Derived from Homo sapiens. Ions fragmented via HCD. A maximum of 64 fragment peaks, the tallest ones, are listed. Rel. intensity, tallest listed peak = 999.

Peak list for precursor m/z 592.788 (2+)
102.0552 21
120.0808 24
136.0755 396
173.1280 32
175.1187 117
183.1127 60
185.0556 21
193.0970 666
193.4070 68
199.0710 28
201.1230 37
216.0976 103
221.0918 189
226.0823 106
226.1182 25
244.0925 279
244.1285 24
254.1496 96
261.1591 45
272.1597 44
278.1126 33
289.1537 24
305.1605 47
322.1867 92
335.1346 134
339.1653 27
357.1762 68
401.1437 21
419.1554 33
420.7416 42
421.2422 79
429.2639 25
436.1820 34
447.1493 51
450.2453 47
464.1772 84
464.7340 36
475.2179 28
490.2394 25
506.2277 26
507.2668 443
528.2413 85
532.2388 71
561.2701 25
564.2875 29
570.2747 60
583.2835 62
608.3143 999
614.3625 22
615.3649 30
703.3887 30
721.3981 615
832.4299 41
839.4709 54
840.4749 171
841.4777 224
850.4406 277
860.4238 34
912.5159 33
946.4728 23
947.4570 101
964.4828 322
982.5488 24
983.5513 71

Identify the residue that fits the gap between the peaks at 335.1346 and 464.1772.
Spacing 129.0426 -> glutamate (E), residue mass 129.0426.

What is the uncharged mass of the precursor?
The m/z less the proton mass (1.00728), all multiplied by 2, is 1183.561 Da.

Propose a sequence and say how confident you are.
GYNELTGQFR
ID confidence: 99%

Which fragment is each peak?
E immonium 102.0552, F immonium 120.0808, Y immonium 136.0755, y1 175.1187, a2 193.0970, NE-CO internal 216.0976, b2 221.0918, NE-H2O internal 226.0823, NE internal 244.0925, LTG-H2O internal 254.1496, LTG internal 272.1597, YN internal 278.1126, y2-NH3 305.1605, y2 322.1867, b3 335.1346, NEL-H2O internal 339.1653, NEL internal 357.1762, a4 436.1820, b4-NH3 447.1493, y3 450.2453, b4 464.1772, y4-NH3 490.2394, y4 507.2668, y5 608.3143, y6-H2O 703.3887, y6 721.3981, y7-H2O 832.4299, y7 850.4406, y8-H2O 946.4728, y8-NH3 947.4570, y8 964.4828

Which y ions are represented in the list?
y1, y2, y3, y4, y5, y6, y7 and y8.